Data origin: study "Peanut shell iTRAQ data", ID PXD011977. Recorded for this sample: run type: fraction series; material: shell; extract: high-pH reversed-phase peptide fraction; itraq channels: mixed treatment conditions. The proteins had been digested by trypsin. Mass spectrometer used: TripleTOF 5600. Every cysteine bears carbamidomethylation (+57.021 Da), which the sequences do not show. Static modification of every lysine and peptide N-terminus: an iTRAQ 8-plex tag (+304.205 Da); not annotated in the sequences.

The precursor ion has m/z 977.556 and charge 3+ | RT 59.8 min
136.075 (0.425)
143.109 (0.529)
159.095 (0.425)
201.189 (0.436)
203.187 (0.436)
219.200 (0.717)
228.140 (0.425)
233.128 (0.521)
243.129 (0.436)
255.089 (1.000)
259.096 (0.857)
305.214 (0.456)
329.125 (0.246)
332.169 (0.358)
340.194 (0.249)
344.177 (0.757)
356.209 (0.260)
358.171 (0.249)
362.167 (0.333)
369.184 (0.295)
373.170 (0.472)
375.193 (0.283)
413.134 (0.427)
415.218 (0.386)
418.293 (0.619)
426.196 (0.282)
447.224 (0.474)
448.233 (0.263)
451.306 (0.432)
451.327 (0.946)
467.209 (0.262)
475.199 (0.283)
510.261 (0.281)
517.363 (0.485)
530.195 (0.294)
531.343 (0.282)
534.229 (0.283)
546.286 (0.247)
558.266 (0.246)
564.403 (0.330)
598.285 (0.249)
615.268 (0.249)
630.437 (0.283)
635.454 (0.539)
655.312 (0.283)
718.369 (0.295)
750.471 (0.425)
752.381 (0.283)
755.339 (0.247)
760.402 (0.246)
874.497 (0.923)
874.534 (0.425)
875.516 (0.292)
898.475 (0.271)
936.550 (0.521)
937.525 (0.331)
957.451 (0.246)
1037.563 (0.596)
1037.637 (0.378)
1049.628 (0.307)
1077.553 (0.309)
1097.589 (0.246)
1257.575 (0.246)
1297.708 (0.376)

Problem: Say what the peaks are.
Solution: 451.33 y1+; 418.29 b1+; 1037.56 b6+; 936.55 y5+; 517.36 b2+; 305.21 tag ion; 136.08 imm(Y); 750.47 y4+; 874.53 b5+; 1297.71 b8+; 564.40 y2+; 1077.55 y16-H2O++; 1049.63 y6+; 630.44 b3+

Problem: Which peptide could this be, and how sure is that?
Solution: LVIEDYPYAVDGLEIWDAIK
Conf.: 0.99

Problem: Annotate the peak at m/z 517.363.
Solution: Ion b2+ is the peak at m/z 517.363: the first 2 residues (LV), charge 1+.